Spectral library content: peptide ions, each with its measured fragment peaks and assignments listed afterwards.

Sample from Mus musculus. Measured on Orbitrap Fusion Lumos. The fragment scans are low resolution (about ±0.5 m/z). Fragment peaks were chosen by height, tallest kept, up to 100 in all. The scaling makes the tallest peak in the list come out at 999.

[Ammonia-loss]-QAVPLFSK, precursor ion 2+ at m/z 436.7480
• (120.20,140)
• (129.06,283) = y1-H2O
• (130.04,412) = y1-NH3
• (132.14,125)
• (136.09,132)
• (141.11,243)
• (147.12,424) = y1
• (148.10,86)
• (155.07,219) = a2
• (157.09,87)
• (158.05,111)
• (159.06,281)
• (169.12,168)
• (170.04,215)
• (173.11,87)
• (175.07,251)
• (176.04,92)
• (181.06,83)
• (183.12,999) = b2
• (184.14,106)
• (185.08,146)
• (195.10,99)
• (197.06,99)
• (198.12,103)
• (199.15,88)
• (205.01,250)
• (207.12,161)
• (211.09,874)
• (212.18,160)
• (213.20,89)
• (216.13,225) = y2-H2O
• (217.07,82)
• (219.07,101)
• (221.04,87)
• (223.00,531)
• (225.08,267)
• (227.17,93)
• (230.14,87)
• (234.15,623) = y2
• (235.14,254)
• (239.07,91)
• (241.05,133)
• (243.08,90)
• (245.11,177)
• (246.12,77)
• (248.09,158)
• (249.18,76)
• (253.18,93)
• (254.11,152) = a3
• (258.17,192)
• (259.15,80)
• (261.13,111)
• (266.13,88)
• (271.27,113)
• (296.21,414) = y5²⁺
• (298.13,81)
• (301.17,103)
• (305.25,91)
• (306.18,90)
• (308.21,98)
• (316.08,95)
• (319.14,130)
• (322.23,173)
• (324.13,98)
• (335.08,99)
• (335.98,78)
• (337.17,77)
• (338.10,83)
• (342.08,76)
• (345.17,133)
• (346.10,82)
• (349.33,170)
• (350.78,78)
• (355.13,103)
• (358.18,284)
• (359.14,156)
• (363.15,176) = y3-H2O
• (364.26,76)
• (366.02,105)
• (369.30,80)
• (372.18,818)
• (373.13,420)
• (379.04,172)
• (380.21,151)
• (381.18,769) = y3
• (382.18,197) = y3 13C
• (387.18,82)
• (390.16,99)
• (391.08,80)
• (392.01,95)
• (409.21,80)
• (417.12,90)
• (419.14,143)
• (420.15,80)
• (427.27,76)
• (494.22,403) = y4
• (495.22,117) = y4 13C
• (591.25,509) = y5
• (592.22,241) = y5 13C
• (776.38,88)
Reliability: 99%

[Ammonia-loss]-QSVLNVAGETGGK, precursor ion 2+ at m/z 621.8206
• (120.20,144)
• (129.15,240)
• (130.13,180)
• (136.14,210)
• (147.15,254) = y1
• (159.06,131)
• (169.22,101)
• (171.18,168)
• (173.07,96)
• (175.16,288)
• (183.12,189)
• (185.14,185)
• (186.24,234)
• (187.16,257)
• (197.06,129)
• (199.23,215)
• (200.21,127)
• (201.16,128)
• (204.16,135) = y2
• (213.11,226)
• (214.25,179)
• (225.14,90)
• (228.17,284)
• (229.15,89)
• (230.14,190)
• (231.07,137)
• (232.11,123)
• (243.14,86) = y3-H2O
• (248.22,87)
• (251.14,84)
• (252.12,209)
• (258.10,90)
• (261.19,366) = y3
• (270.10,179) = a3
• (276.13,88)
• (280.15,204) = b3-H2O
• (282.22,105)
• (288.11,147)
• (293.11,164)
• (298.11,138) = b3
• (299.20,95)
• (304.14,91)
• (310.24,106)
• (325.40,96)
• (327.17,183)
• (341.17,112)
• (343.18,114)
• (344.16,106)
• (345.13,110) = y4-NH3
• (353.32,131)
• (362.24,542) = y4
• (383.21,263) = a4
• (395.10,92)
• (407.24,98)
• (409.26,139)
• (410.16,185)
• (411.20,244) = b4
• (417.17,131)
• (428.07,97)
• (445.28,133)
• (459.42,91)
• (463.32,103)
• (465.65,96)
• (473.09,120)
• (481.43,97)
• (490.19,97)
• (491.34,178) = y5
• (516.17,87)
• (525.26,123) = b5
• (526.28,84)
• (531.18,93)
• (540.41,232)
• (546.25,151)
• (548.23,553) = y6
• (549.24,131) = y6 13C
• (558.39,213)
• (564.33,86)
• (572.27,174)
• (582.40,100)
• (593.32,86)
• (601.25,109) = y7-H2O
• (604.03,137)
• (614.35,135)
• (616.34,106)
• (619.26,999) = y7
• (624.33,181) = b6
• (625.29,144)
• (628.29,222)
• (718.35,293) = y8
• (719.28,158) = y8 13C
• (727.79,134)
• (760.54,96)
• (819.32,201)
• (832.41,267) = y9
• (833.41,119) = y9 13C
• (867.43,106)
• (966.51,100)
• (967.51,110)
• (982.51,121) = b10
• (983.36,102)
Reliability: 99%

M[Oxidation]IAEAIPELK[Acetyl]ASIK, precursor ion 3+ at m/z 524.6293
• (127.05,270)
• (128.99,621)
• (130.09,546)
• (135.99,683)
• (147.11,629) = y1
• (159.08,416)
• (167.10,268)
• (169.05,335)
• (175.17,813)
• (183.10,344)
• (185.05,378)
• (197.11,387)
• (199.13,724)
• (201.10,491)
• (202.17,324)
• (227.08,999)
• (229.07,294)
• (231.08,279) = b4²⁺
• (233.12,958) = a2
• (234.13,280)
• (235.05,480)
• (242.05,327)
• (244.14,273)
• (245.04,538)
• (249.10,325)
• (261.12,984) = b2
• (272.19,508)
• (273.17,263)
• (277.30,287)
• (284.17,529)
• (295.05,268)
• (311.15,300)
• (314.21,337)
• (322.10,324)
• (323.01,386)
• (324.20,263)
• (329.13,348)
• (332.17,726) = b3
• (340.19,452)
• (341.12,291)
• (347.15,282) = y3
• (349.13,408)
• (352.24,282)
• (353.14,263)
• (355.21,291)
• (357.12,319)
• (366.18,332)
• (367.01,664)
• (368.21,333)
• (369.08,282)
• (391.02,307)
• (394.11,319)
• (395.25,410)
• (396.21,301)
• (397.14,293)
• (400.26,447)
• (409.14,913)
• (410.15,538)
• (411.13,298)
• (413.32,311)
• (415.93,263) = y7²⁺
• (418.24,528) = y4
• (419.09,319)
• (420.82,311)
• (424.23,569)
• (425.20,369)
• (426.22,356)
• (430.87,459)
• (436.08,313)
• (443.16,529)
• (444.18,386)
• (450.33,372)
• (453.10,429)
• (455.32,268) = y8-H2O²⁺
• (460.15,356)
• (461.25,565) = b4
• (464.16,433) = y8²⁺
• (465.06,404)
• (468.21,454)
• (487.10,334)
• (488.22,371)
• (489.12,311)
• (490.15,387)
• (497.30,404)
• (498.34,270)
• (504.21,299) = a5
• (506.32,357)
• (507.16,759)
• (508.21,323)
• (510.28,420)
• (532.21,685) = b5
• (533.15,263) = b5 13C
• (581.28,367)
• (582.11,269)
• (588.32,503) = y5
• (589.31,300)
• (701.36,672) = y6
• (702.33,411)
• (830.37,404)
• (927.50,687) = y8
Reliability: 99%

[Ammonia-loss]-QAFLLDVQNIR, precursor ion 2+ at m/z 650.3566
• (120.22,179)
• (129.11,121)
• (130.12,77)
• (136.15,175)
• (147.08,84)
• (159.06,68)
• (173.16,121)
• (175.04,287) = y1
• (183.08,127) = b2
• (185.12,66)
• (187.09,96)
• (199.13,225)
• (200.17,90)
• (200.99,64)
• (215.22,81)
• (219.12,65)
• (221.12,104)
• (225.06,70)
• (227.15,154)
• (228.24,126)
• (229.21,72)
• (233.13,133)
• (243.20,110)
• (244.15,65)
• (249.08,76)
• (253.17,70)
• (254.17,76)
• (261.20,89)
• (271.15,96) = y2-NH3
• (284.15,76)
• (285.14,108)
• (286.22,69)
• (288.19,104) = y2
• (294.09,75)
• (296.17,79)
• (299.14,103)
• (302.14,139) = a3
• (311.17,103)
• (329.30,85)
• (330.17,298) = b3
• (331.16,79)
• (341.10,311)
• (342.20,113)
• (343.09,101)
• (355.01,117)
• (359.09,201)
• (368.28,80)
• (370.18,67)
• (371.24,76)
• (381.22,82)
• (385.27,94)
• (399.11,66)
• (402.22,115) = y3
• (414.23,116)
• (415.29,245) = a4
• (424.08,101)
• (425.06,97)
• (429.21,89) = y7²⁺
• (437.14,98)
• (438.11,79)
• (443.22,210) = b4
• (444.27,83) = b4 13C
• (454.53,139)
• (455.46,70)
• (457.14,78)
• (465.56,86)
• (467.20,73)
• (483.31,134)
• (494.45,79)
• (495.41,65)
• (509.24,103)
• (513.19,116)
• (517.21,70)
• (521.96,65)
• (525.46,71)
• (530.31,297) = y4
• (531.24,83) = y4 13C
• (536.22,68)
• (537.28,159)
• (541.55,65)
• (545.41,73)
• (554.53,67)
• (578.16,79)
• (585.39,82)
• (595.23,65)
• (596.22,100)
• (604.01,67)
• (615.37,68)
• (619.07,69)
• (629.34,559) = y5
• (630.30,197) = y5 13C
• (631.26,79)
• (633.34,85)
• (727.45,72) = y6-NH3
• (744.37,999) = y6
• (745.35,337) = y6 13C
• (822.37,96)
• (857.38,642) = y7
• (858.43,255) = y7 13C
• (859.19,83)
Reliability: 99%

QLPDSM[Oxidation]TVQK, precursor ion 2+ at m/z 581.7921
• (129.10,862) = y1-H2O
• (130.12,222)
• (136.11,160)
• (147.10,338) = y1
• (155.08,114)
• (169.12,179)
• (171.13,123)
• (173.07,165)
• (175.18,322)
• (185.13,131)
• (196.17,495)
• (197.12,724)
• (198.11,130)
• (199.09,108)
• (201.11,135)
• (213.11,140)
• (214.17,999) = a2
• (215.15,289)
• (224.21,221) = b2-H2O
• (226.22,170)
• (237.25,172)
• (238.08,134)
• (240.19,146)
• (242.13,137) = b2
• (257.14,184) = y2-H2O
• (258.17,190)
• (270.10,135)
• (272.26,108)
• (274.14,168)
• (275.18,246) = y2
• (286.24,111)
• (294.27,113)
• (300.08,117)
• (303.25,158)
• (321.23,121) = b3-H2O
• (340.13,148)
• (353.18,122)
• (368.17,108)
• (412.10,111)
• (418.27,136)
• (429.29,161)
• (434.15,133)
• (435.96,111)
• (438.00,117)
• (439.32,118)
• (440.41,114)
• (446.22,125)
• (447.10,141)
• (448.10,121)
• (450.02,120)
• (453.39,109)
• (454.24,111) = b4
• (455.33,117)
• (457.37,133)
• (459.30,111)
• (461.34,241)
• (464.39,212)
• (466.13,125)
• (467.45,148)
• (468.33,129)
• (471.20,178)
• (475.34,130) = y4
• (479.29,113)
• (482.82,145)
• (484.15,142)
• (486.37,130)
• (488.35,110)
• (491.67,152)
• (500.93,220)
• (503.22,124)
• (505.36,115)
• (517.56,115)
• (518.30,239)
• (519.31,165)
• (525.19,113)
• (529.00,120)
• (530.18,229)
• (532.10,188)
• (541.26,132) = b5
• (548.21,126)
• (564.43,119)
• (565.23,152)
• (566.24,109)
• (573.15,280)
• (603.30,130)
• (629.39,119)
• (635.46,109)
• (637.20,149)
• (643.12,109)
• (664.19,120)
• (665.30,121)
• (709.28,117) = y6
• (748.93,118)
• (775.29,129)
• (824.36,275) = y7
• (857.32,428)
• (858.37,231)
• (891.33,110)
• (903.29,129)
• (921.39,286) = y8
Reliability: 99%